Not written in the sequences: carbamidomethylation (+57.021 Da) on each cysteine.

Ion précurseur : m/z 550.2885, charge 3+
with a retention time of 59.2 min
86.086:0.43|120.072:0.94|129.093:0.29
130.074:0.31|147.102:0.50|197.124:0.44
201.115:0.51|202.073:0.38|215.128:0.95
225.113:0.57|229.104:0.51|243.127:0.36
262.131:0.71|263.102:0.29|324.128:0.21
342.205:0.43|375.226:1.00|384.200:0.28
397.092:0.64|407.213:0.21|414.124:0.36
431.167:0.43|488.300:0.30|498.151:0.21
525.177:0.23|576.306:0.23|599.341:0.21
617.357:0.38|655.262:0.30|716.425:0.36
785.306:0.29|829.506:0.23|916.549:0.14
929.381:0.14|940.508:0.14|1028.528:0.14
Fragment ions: {"y2": 262.13, "y3": 375.23, "y4": 488.30, "y5": 617.36, "y6": 716.43, "y7": 829.51, "b2": 243.13, "y5-H2O": 599.34, "b6-H2O": 655.26, "LVE internal": 342.21}
Leading candidate: EISNNDFLVEILDK (confidence 0.99)
Modified residues: none
Elemental formula: C73H117N17O26
Precursor error: +4.9 ppm
Backbone bonds with an ion: 7 of 13
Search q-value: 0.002
Precursor neutral mass: 1647.844 Da
Residues the ladder does not order: E1-I2, S3-F7, D13-K14

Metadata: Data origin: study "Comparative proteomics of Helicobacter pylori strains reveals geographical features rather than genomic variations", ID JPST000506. Conditions of this sample: organism: Helicobacter pylori. Digestion was done with trypsin.